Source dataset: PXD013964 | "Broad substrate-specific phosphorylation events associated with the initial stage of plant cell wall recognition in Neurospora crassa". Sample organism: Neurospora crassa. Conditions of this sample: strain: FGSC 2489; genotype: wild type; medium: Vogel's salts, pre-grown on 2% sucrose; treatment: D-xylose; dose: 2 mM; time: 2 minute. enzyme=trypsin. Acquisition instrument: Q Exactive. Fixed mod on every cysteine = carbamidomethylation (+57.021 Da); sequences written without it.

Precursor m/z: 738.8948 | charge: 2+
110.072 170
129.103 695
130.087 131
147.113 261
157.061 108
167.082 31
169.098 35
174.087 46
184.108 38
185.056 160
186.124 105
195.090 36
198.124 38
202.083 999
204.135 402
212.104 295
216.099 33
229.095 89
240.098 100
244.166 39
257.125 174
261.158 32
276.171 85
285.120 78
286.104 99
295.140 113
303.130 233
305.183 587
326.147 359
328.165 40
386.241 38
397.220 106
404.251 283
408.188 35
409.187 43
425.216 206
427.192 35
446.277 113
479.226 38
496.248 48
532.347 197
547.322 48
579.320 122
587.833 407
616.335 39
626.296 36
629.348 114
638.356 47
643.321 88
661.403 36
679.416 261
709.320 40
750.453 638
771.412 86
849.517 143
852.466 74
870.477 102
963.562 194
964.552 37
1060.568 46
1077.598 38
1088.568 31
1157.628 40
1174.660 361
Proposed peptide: SNTPNNVAFKVTGK
Assignment confidence: 99%
Mods: none
Monoisotopic mass: 1475.7732 Da
Error: +1.2 ppm
Backbone bonds with an ion: 12 of 13
Protein's organism: Neurospora crassa
Precursor neutral mass: 1475.775 Da
Order not shown by the fragments: S1-N2
What each peak is: 147.113 (y1); 204.135 (y2); 305.183 (y3); 404.251 (y4); 532.347 (y5); 679.416 (y6); 750.453 (y7); 849.517 (y8); 963.562 (y9); 1077.598 (y10); 1174.660 (y11); 587.833 (y11²⁺); 638.356 (y12²⁺); 202.083 (b2); 303.130 (b3); 129.103 (y1-H2O); 130.087 (y1-NH3); 186.124 (y2-H2O); 386.241 (y4-H2O); 661.403 (y6-H2O); 1060.568 (y10-NH3); 1157.628 (y11-NH3); 579.320 (y11-NH3²⁺); 629.348 (y12-H2O²⁺); 185.056 (b2-NH3); 285.120 (b3-H2O); 286.104 (b3-NH3); 709.320 (b7-H2O); 174.087 (a2); 184.108 (internal PN-CO); 212.104 (internal PN); 216.099 (internal NT); 229.095 (internal NN); 276.171 (internal FK); 326.147 (internal PNN); 328.165 (internal NNV); 425.216 (internal PNNV); 427.192 (internal NTPN); 446.277 (internal VAFK); 643.321 (internal PNNVAF)